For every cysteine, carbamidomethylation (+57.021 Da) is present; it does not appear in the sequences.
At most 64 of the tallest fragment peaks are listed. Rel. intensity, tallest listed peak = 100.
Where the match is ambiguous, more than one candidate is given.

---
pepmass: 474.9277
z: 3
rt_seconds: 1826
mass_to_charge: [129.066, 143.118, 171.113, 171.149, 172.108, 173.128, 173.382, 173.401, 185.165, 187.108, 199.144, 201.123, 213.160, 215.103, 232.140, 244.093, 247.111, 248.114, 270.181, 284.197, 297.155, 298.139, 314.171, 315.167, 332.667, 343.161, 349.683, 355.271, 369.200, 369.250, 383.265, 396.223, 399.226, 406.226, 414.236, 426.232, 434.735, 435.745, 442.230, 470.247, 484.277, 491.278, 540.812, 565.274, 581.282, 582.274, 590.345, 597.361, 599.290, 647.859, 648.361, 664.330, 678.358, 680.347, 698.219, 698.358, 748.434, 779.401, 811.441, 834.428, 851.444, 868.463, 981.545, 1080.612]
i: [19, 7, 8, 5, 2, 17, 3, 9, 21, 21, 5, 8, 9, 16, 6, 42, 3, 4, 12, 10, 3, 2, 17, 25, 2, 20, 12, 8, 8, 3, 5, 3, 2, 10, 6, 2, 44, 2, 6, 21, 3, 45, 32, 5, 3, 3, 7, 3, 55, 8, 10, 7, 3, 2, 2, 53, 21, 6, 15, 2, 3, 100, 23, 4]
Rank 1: GADVVIGLVETHGR - 0.99
Modified residues: none; Elemental formula: C61H103N19O20; Error: -1.0 ppm; Backbone bonds with an ion: 11 of 13; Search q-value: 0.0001; Measured neutral mass: 1421.761 Da; Residues the ladder does not order: G1-A2, G13-R14
Peaks accounted for:
129.07: b2
143.12: IG-CO internal
171.11: IG internal
171.15: VV-CO internal
185.17: VI-CO internal
187.11: DV-CO internal
199.14: VV internal
213.16: VI internal
215.10: DV internal
232.14: y2
244.09: b3
270.18: VIG internal
284.20: IGL internal
314.17: DVV internal
315.17: a4
343.16: b4
349.68: y6++
369.20: y3
369.25: VVIG internal
383.27: VIGL internal
399.23: GLVE internal
406.23: y7++
414.24: a5
434.74: y8++
442.23: b5
470.25: y4
491.28: y9++
540.81: y10++
581.28: y5-H2O
590.35: y11++
599.29: y5
647.86: y12++
648.36: y12++ iso1
680.35: y6-H2O
698.36: y6
811.44: y7
851.44: y8-NH3
868.46: y8
981.55: y9
1080.61: y10

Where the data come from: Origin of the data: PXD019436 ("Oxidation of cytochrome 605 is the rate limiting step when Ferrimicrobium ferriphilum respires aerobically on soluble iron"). Sample organism: Ferrimicrobium acidiphilum DSM 19497. Sample conditions: run type: fraction series; strain: DSM 19497; material: cells; fraction: basic reverse phase fraction 10. Proteolytic enzyme: trypsin. For these measurements the instrument was Orbitrap Fusion and fragmentation was done by HCD.